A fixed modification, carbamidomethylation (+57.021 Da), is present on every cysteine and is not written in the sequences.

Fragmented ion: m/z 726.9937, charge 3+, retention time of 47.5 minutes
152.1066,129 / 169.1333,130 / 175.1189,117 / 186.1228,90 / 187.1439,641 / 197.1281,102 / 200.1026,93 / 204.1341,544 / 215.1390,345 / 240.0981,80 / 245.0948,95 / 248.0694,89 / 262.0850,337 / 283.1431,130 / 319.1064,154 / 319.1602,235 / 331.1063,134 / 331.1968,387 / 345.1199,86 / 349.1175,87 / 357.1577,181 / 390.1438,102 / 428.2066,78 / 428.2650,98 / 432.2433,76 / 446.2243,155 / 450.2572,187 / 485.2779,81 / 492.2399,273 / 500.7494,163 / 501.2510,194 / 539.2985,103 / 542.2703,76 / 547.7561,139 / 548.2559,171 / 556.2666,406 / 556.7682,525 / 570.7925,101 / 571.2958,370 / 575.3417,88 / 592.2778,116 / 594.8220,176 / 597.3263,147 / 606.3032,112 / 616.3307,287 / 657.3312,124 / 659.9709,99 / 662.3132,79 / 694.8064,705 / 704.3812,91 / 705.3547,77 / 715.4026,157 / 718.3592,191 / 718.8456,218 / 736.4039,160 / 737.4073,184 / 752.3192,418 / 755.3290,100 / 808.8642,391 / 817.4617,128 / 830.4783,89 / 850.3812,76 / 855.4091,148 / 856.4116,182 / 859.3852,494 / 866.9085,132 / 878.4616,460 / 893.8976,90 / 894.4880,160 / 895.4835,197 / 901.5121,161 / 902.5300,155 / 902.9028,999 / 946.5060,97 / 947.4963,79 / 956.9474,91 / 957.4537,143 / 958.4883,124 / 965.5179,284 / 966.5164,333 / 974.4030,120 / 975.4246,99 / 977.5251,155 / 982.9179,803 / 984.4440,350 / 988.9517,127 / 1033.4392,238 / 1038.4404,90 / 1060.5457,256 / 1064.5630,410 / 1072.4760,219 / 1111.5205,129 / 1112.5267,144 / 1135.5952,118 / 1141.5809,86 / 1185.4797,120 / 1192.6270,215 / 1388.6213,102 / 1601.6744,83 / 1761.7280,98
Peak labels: y2 +GK = 204.13; y3 +D = 319.16; y4 +L = 432.24; y5 +C = 592.28; y8 +GYY = 975.42; y9 +P = 1072.48; y11 +CR = 1388.62; y11++ = 694.81; y12++ +D = 752.32; y13++ +I = 808.86; y14++ +T = 859.39; y15++ +S = 902.90; y16++ +C = 982.92; y17++ +T = 1033.44; b2 +LT = 215.14; y2-H2O = 186.12; y14-H2O++ = 850.38; y15-H2O++ = 893.90; y16-NH3++ = 974.40; b2-H2O = 197.13; b3-H2O = 357.16; a2 = 187.14; int(TCS-H2O) = 331.11; int(TCS) = 349.12
Interpretation: LTCSTIDCRPGYYCLDGK
Confidence in the match: very strong
Alternatives: none
Chemical formula: C91H143N25O31S3
Theoretical neutral mass: 2177.9544 Da
Explained intensity: 37%
Bonds covered: 13 of 17
Protein: Follistatin-like domain-containing protein (100302002, A0A7M6URK7)
Residues: 69-86
Taxon: Nasonia vitripennis
Measured neutral mass: 2177.959 Da
Looks chimeric with: M(ox)NGASVYVGIDPSK (2+), giving b2 = 262.09; b3 = 319.11; y3 = 331.20; b4 = 390.14; y4 = 446.22; y6 = 616.33; y7 = 715.40; y8 = 878.46; y9 = 977.53; y10 = 1064.56; y11 = 1135.60; y12 = 1192.63

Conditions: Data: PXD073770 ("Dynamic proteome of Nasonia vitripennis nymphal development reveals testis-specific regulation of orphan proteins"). Species of origin: Nasonia vitripennis. Protease for the digest: trypsin. Acquisition instrument: Q Exactive HF.